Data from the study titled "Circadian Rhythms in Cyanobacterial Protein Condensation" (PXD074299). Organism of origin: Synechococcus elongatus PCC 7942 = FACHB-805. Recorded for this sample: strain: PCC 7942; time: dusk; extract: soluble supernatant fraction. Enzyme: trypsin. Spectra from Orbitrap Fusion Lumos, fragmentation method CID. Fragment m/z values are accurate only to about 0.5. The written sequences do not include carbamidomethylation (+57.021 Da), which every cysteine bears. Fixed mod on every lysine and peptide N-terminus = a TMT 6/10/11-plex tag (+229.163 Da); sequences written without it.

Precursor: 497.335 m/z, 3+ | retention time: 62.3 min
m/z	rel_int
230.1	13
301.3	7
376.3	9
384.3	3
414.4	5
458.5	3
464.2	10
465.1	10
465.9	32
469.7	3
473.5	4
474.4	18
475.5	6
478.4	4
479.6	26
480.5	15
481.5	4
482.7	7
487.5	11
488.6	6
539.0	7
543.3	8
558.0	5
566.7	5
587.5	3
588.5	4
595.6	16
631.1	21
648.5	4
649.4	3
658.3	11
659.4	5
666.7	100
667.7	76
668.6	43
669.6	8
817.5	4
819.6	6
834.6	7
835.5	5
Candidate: AIETLKK, 95%
Molecular formula: C60[13C]12H127N12[15N]3O17
Matched intensity: 14%
Backbone bonds with an ion: 4 of 6
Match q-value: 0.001
Precursor neutral mass: 1488.983 Da
Ions assigned: 301.3 is b1; 376.3 is y1; 414.4 is b2; 474.4 is y4^2; 539.0 is y5^2; 543.3 is b3; 558.0 is b6^2; 595.6 is y6^2